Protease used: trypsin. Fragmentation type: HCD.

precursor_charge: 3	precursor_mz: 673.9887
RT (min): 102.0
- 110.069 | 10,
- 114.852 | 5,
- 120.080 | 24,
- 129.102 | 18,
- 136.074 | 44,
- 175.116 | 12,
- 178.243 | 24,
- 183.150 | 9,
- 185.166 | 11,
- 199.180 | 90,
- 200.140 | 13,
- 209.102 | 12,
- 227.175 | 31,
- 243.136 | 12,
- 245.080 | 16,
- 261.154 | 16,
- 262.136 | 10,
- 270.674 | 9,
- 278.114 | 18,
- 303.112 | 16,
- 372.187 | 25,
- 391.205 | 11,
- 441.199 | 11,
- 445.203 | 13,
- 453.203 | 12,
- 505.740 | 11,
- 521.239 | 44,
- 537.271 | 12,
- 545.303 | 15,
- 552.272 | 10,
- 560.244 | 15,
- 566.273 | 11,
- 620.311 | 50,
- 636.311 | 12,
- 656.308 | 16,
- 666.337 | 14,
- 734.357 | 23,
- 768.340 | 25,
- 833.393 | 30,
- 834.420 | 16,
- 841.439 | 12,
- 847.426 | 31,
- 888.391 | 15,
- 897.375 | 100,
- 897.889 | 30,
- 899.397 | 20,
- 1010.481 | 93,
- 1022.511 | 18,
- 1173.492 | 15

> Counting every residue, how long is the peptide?
A total of 17 residues.

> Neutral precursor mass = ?
Mass (neutral) 2018.944 Da, computed as (m/z − 1.00728) × 3.

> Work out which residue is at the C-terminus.
Lysine [K].

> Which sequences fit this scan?
HAPM[Oxidation]ISDEIYNIVMENK
Estimated confidence: 0.99

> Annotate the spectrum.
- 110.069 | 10 [imm(H)],
- 114.852 | 5 [?],
- 120.080 | 24 [?],
- 129.102 | 18 [y1-H2O],
- 136.074 | 44 [imm(Y)],
- 175.116 | 12 [?],
- 178.243 | 24 [?],
- 183.150 | 9 [?],
- 185.166 | 11 [?],
- 199.180 | 90 [?],
- 200.140 | 13 [?],
- 209.102 | 12 [b2],
- 227.175 | 31 [?],
- 243.136 | 12 [internal EI],
- 245.080 | 16 [?],
- 261.154 | 16 [y2],
- 262.136 | 10 [?],
- 270.674 | 9 [?],
- 278.114 | 18 [internal YN],
- 303.112 | 16 [?],
- 372.187 | 25 [y3-H2O],
- 391.205 | 11 [?],
- 441.199 | 11 [?],
- 445.203 | 13 [?],
- 453.203 | 12 [?],
- 505.740 | 11 [b9^2],
- 521.239 | 44 [y4],
- 537.271 | 12 [?],
- 545.303 | 15 [?],
- 552.272 | 10 [?],
- 560.244 | 15 [?],
- 566.273 | 11 [b5],
- 620.311 | 50 [y5],
- 636.311 | 12 [?],
- 656.308 | 16 [?],
- 666.337 | 14 [?],
- 734.357 | 23 [?],
- 768.340 | 25 [b7],
- 833.393 | 30 [?],
- 834.420 | 16 [?],
- 841.439 | 12 [?],
- 847.426 | 31 [y7],
- 888.391 | 15 [?],
- 897.375 | 100 [b8],
- 897.889 | 30 [?],
- 899.397 | 20 [?],
- 1010.481 | 93 [b9],
- 1022.511 | 18 [?],
- 1173.492 | 15 [?]

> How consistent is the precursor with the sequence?
Computed m/z 673.9887, giving +0.1 ppm error.

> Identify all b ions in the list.
b2, b5, b7, b8 and b9.

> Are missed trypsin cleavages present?
Missed sites: 0.